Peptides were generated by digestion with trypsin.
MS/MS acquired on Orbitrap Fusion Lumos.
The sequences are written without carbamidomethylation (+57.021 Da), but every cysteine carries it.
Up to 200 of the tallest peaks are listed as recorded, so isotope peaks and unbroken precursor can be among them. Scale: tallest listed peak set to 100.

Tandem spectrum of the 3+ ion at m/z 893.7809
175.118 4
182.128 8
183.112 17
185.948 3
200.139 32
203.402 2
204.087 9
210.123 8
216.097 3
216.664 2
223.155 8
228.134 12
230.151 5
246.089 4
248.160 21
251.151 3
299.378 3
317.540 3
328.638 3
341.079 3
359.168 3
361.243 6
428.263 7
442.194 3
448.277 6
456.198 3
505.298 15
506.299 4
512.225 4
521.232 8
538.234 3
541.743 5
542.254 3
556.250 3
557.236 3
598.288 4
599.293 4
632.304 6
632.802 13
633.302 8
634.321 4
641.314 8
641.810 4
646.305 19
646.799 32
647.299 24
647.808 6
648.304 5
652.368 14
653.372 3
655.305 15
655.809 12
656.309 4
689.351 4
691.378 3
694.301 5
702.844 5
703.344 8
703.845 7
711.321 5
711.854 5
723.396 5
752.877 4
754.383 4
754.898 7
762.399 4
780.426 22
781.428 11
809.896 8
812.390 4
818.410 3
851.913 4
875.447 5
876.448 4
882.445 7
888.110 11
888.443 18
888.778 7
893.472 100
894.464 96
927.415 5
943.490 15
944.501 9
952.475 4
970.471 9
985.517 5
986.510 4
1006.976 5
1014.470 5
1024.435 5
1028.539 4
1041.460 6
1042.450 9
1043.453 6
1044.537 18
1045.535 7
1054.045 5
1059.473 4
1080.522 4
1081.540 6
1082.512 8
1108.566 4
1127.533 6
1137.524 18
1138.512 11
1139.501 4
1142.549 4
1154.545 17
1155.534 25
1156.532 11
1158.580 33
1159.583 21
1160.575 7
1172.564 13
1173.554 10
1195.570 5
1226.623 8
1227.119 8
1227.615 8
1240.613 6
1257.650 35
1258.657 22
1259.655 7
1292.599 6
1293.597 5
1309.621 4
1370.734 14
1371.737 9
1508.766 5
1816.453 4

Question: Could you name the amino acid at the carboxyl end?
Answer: That is lysine (K).

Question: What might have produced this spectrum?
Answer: QVMNTHFNSLHIVNTYGAFGSITK
Conf.: almost certain

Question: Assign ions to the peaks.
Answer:
- y2, 248.16
- y3, 361.24
- y4, 448.28
- y5, 505.30
- y6, 652.37
- y7, 723.40
- y8, 780.43
- y9, 943.49
- y10, 1044.54
- y11, 1158.58
- y12, 1257.65
- y13, 1370.73
- y22^2, 1226.62
- b2, 228.13
- b3, 359.17
- b6, 711.32
- b9, 1059.47
- b10, 1172.56
- b11, 1309.62
- b11^2, 655.31
- b12^2, 711.85
- b14^2, 818.41
- y2-18, 230.15
- y12-17, 1240.61
- b2-18, 210.12
- b4-17, 456.20
- b5-18, 556.25
- b5-17, 557.24
- b6-17, 694.30
- b9-18, 1041.46
- b9-17, 1042.45
- b9-18^2, 521.23
- b10-18, 1154.55
- b10-17, 1155.53
- b11-17, 1292.60
- b11-18^2, 646.31
- b11-17^2, 646.80
- b12-18^2, 702.84
- b12-17^2, 703.34
- b13-17^2, 752.88
- b14-17^2, 809.90
- b17-17^2, 970.47
- a2, 200.14
- p-17^3, 888.11
- internal-NT, 216.10
- internal-LH-28, 223.16
- internal-MN, 246.09
- internal-LH, 251.15
- y5 M+1, 506.30
- b11-17^2 M+1, 647.30
- y6 M+1, 653.37
- b11^2 M+1, 655.81
- b11^2 M+2, 656.31
- b12-17^2 M+1, 703.85
- y8 M+1, 781.43
- p-17^3 M+1, 888.44
- p-17^3 M+2, 888.78
- y9 M+1, 944.50
- b9-17 M+1, 1043.45
- y10 M+1, 1045.54
- b10-17 M+1, 1156.53
- y11 M+1, 1159.58
- y22^2 M+1, 1227.12
- y22^2 M+2, 1227.62
- y12 M+1, 1258.66
- y12 M+2, 1259.66
- b11-17 M+1, 1293.60
- y13 M+1, 1371.74

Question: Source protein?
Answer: Lipase maturation factor 1 (LMF1, Q96S06), residues 391 to 414.